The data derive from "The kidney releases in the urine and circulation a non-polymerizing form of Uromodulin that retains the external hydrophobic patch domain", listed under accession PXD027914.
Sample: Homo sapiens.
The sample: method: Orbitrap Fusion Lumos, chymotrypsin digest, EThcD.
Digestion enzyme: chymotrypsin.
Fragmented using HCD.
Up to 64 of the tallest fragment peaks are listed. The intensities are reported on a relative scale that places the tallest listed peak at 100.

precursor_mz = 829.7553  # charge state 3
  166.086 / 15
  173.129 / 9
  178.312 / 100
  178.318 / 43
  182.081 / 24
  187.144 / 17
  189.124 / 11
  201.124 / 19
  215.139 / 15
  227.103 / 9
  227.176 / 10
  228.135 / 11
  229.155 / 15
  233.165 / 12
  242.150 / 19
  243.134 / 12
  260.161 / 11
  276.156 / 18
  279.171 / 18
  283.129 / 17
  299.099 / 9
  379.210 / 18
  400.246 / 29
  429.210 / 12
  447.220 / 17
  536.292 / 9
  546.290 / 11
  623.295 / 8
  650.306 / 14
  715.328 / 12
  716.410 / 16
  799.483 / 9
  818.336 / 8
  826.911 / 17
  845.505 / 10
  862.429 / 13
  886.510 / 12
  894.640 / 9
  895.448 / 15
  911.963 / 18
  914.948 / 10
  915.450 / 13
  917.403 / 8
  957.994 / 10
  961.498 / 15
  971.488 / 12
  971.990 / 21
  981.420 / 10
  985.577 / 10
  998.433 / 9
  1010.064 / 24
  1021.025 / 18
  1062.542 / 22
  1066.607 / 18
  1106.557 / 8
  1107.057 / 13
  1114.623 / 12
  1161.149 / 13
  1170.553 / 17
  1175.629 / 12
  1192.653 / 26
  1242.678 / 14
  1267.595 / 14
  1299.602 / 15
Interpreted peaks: 189.124 [y2+]; 276.156 [y3+]; 429.210 [y5-H2O+]; 447.220 [y5+]; 546.290 [y6+]; 623.295 [b11++]; 715.328 [b6+]; 818.336 [b7+]; 886.510 [y9+]; 914.948 [b16++]; 915.450 [b16++ iso1]; 917.403 [b8+]; 971.488 [b17++]; 971.990 [b17++ iso1]; 985.577 [y10+]; 1021.025 [b18++]; 1106.557 [b20++]; 1107.057 [b20++ iso1]; 1114.623 [y11+]; 1242.678 [y12+]
Proposed peptide: DNKDLECVTNLQEVARIVGNSGL
Confidence in the match: 99%
Monoisotopic mass: 2486.2435 Da
Error: +0.2 ppm
Explained intensity: 25%
Cleavages seen: 12 of 22